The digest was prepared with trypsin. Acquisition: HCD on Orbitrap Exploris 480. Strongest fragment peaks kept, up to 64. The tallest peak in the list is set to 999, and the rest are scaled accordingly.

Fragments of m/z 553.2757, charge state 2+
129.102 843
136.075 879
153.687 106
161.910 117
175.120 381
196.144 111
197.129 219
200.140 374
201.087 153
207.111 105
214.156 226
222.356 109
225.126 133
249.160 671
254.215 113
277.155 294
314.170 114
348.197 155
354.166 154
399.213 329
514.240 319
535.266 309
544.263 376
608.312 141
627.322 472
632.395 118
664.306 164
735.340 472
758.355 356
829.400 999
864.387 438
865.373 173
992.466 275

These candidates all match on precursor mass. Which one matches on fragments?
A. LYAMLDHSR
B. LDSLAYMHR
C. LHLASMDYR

Answer: A, LYAMLDHSR. The number of matched b and y ions is 10 for A, 2 for B and 2 for C.

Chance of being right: 99%
Explained peaks:
175.120  y1+
399.213  y3+
514.240  y4+
627.322  y5+
314.170  y5++
758.355  y6+
829.400  y7+
992.466  y8+
277.155  b2+
348.197  b3+
249.160  a2+
544.263  precursor-H2O++
136.075  immonium Y